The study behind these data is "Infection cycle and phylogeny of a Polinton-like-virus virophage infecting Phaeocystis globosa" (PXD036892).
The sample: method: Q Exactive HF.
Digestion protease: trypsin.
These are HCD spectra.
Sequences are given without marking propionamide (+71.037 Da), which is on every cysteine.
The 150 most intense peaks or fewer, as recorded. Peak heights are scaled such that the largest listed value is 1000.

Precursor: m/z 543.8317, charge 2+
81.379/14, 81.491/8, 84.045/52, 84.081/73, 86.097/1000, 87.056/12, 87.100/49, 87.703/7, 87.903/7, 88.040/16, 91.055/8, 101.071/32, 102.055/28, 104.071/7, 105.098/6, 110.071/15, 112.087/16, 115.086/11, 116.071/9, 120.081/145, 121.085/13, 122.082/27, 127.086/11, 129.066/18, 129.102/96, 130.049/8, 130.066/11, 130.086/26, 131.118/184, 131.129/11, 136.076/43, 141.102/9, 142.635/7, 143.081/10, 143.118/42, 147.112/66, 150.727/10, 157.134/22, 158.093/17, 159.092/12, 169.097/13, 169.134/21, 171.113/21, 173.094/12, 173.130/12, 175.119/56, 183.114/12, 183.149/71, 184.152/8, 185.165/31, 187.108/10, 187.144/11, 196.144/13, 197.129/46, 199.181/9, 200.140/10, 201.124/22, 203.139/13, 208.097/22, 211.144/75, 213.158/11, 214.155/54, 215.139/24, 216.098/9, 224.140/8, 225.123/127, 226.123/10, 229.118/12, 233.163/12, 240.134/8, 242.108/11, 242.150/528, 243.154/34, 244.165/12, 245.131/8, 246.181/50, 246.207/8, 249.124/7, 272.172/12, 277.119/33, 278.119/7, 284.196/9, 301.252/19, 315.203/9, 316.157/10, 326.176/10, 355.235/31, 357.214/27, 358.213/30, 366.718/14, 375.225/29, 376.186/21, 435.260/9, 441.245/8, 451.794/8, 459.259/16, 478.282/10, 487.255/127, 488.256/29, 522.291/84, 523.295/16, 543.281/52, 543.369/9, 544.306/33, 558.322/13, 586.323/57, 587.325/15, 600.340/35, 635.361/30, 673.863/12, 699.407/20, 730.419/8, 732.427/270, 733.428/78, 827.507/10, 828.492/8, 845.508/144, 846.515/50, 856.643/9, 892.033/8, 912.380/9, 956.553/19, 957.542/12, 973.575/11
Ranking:
* IQLPIFEVK (prob. 99%)
Modified residues: none | Elemental formula: C53H87N11O13 | Mass error: +0.3 ppm | Explained intensity: 73% | Residues the ladder does not order: P4-I5
Ion assignments: 84.045 -> imm. E-H2O, 84.081 -> imm. K-NH3, 86.097 -> imm. L/I, 87.100 -> imm. L/I 13C, 101.071 -> imm. Q, 102.055 -> imm. E, 120.081 -> imm. F, 121.085 -> imm. F 13C, 129.102 -> y1-H2O+, 130.086 -> y1-NH3+, 147.112 -> y1+, 183.149 -> LP-CO internal, 184.152 -> LP-CO internal 13C, 201.124 -> EV-CO internal, 211.144 -> LP internal, 214.155 -> a2+, 224.140 -> b2-H2O+, 225.123 -> b2-NH3+, 229.118 -> EV internal, 242.150 -> b2+, 243.154 -> b2+ 13C, 246.181 -> y2+, 249.124 -> FE-CO internal, 277.119 -> FE internal, 355.235 -> b3+, 357.214 -> y3-H2O+, 358.213 -> PIF internal, 366.718 -> y6++, 375.225 -> y3+, 376.186 -> FEV internal, 435.260 -> b4-NH3+, 478.282 -> y8-H2O++, 487.255 -> PIFE internal, 488.256 -> PIFE internal 13C, 522.291 -> y4+, 523.295 -> y4+ 13C, 586.323 -> PIFEV internal, 587.325 -> PIFEV internal 13C, 732.427 -> y6+, 733.428 -> y6+ 13C, 827.507 -> y7-H2O+, 828.492 -> y7-NH3+, 845.508 -> y7+, 846.515 -> y7+ 13C, 956.553 -> y8-NH3+, 973.575 -> y8+